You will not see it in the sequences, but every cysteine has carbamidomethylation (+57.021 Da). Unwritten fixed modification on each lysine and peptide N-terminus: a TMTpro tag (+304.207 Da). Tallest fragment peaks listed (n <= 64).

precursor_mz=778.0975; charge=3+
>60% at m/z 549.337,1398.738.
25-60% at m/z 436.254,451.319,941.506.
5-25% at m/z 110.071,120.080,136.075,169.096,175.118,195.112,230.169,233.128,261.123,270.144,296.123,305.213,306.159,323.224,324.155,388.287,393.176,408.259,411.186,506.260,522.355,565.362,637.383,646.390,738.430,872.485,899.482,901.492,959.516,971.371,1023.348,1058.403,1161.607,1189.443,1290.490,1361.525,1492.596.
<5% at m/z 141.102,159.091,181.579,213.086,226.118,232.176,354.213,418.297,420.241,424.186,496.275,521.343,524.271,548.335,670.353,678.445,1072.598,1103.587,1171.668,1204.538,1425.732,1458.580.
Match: MLPPESLVPYYTDAK, firm, 99%
Formula: C96[13C]14H172N18[15N]4O30S; Calculated monoisotopic mass: 2331.2682 Da; Precursor mass error: +1.1 ppm; Backbone bonds with an ion: 12 of 14; Species: Mus musculus; Neutral mass: 2331.271 Da; Residues the ladder does not order: P4-E5, P9-Y10
Ion assignments: 136.075 [imm. Y], 195.112 [internal-PP], 233.128 [internal-PY-CO], 261.123 [internal-PY], 305.213 [intact tag], 324.155 [internal-PPE], 408.259 [a1], 411.186 [internal-PPES], 424.186 [internal-PYY], 436.254 [b1], 451.319 [y1], 521.343 [a2], 522.355 [y2], 524.271 [y6-NH3^2+], 549.337 [b2], 637.383 [y3], 646.390 [b3], 738.430 [y4], 872.485 [b5], 901.492 [y5], 941.506 [b6-H2O], 959.516 [b6], 1072.598 [b7], 1161.607 [y7], 1171.668 [b8]

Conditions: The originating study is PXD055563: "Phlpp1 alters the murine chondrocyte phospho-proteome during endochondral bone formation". The origin of the sample is Mus musculus. The peptides come from proteins digested with trypsin. For these measurements the instrument was Orbitrap Fusion Lumos.